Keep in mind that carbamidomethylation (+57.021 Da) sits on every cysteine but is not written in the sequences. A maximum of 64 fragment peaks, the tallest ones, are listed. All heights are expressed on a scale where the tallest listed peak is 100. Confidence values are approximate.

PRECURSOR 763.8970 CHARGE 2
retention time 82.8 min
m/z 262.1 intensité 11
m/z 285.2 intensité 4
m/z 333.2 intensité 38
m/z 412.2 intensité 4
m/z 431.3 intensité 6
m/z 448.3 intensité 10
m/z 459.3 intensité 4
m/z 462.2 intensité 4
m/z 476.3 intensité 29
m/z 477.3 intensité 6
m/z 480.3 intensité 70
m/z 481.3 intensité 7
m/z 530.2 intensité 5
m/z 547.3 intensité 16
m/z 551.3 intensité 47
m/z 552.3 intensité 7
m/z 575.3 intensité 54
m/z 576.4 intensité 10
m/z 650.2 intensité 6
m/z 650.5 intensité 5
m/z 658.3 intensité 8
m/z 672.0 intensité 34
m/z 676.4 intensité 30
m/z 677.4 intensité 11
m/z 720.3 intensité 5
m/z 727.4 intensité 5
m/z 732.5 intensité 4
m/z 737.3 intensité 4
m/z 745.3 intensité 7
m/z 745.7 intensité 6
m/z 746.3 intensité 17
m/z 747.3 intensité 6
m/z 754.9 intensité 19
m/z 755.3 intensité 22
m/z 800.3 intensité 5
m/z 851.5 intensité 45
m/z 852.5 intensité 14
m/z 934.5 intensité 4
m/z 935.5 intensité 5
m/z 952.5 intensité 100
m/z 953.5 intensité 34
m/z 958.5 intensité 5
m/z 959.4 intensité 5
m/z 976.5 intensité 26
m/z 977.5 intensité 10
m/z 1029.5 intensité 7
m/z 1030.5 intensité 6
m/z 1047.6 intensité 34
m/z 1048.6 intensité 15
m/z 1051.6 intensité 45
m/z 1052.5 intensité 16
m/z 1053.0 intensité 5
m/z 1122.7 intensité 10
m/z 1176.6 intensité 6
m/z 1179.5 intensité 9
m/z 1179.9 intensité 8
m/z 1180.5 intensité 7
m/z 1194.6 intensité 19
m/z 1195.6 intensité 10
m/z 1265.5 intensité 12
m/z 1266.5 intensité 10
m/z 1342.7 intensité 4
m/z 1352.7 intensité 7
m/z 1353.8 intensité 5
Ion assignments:
y9	952.5
y4	480.3
b6	575.3
y5	551.3
y10	1051.6
y8	851.5
y3	333.2
y13^2	672.0
y9+i	953.5
b11	1047.6
b7	676.4
b5	476.3
b10	976.5
b12	1194.6
p-H2O^2	754.9
y7-H2O or b8-NH3	746.3
y10+i	1052.5
a6	547.3
b11+i	1048.6
y8+i	852.5
b13	1265.5
y2	262.1
b7+i	677.4
b13+i	1266.5
b10+i	977.5
b6+i	576.4
b12+i	1195.6
y11	1122.7
a5	448.3
b7-H2O	658.3
b8-H2O	745.3
b11-H2O	1029.5
b14	1352.7
y5+i	552.3
y4+i	481.3
b12-H2O	1176.6
b5+i	477.3
b10-NH3	959.4
y6	650.5
y9-NH3	935.5
b10-H2O	958.5
b14+i	1353.8
b5-NH3	459.3
y9-H2O	934.5
y4-H2O	462.2
y13	1342.7
Candidate peptides: {"ALYGAVTSNVAFASR": "99%"}
Molecular formula: C68H107N19O21; Monoisotopic mass: 1525.7889 Da; Cleavages seen: 11 of 14; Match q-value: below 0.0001; From protein: Sugar phosphate transporter domain-containing protein (AB1Y20_005211, A0AB34J576); Precursor neutral mass: 1525.779 Da; Residues whose order the peaks leave open: A1-L2, Y3-G4, S8-N9

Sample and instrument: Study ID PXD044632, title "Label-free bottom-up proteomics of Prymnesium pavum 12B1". The analysed material came from Prymnesium parvum. Sample details: strain: 12B1; material: lyophilized cell pellet; extract: tryptic peptides (urea/SDS lysate). Protease used: trypsin. The measurements used Orbitrap Fusion as the mass spectrometer and CID for fragmentation. Fragment masses are of low resolution, good to about 0.5 m/z.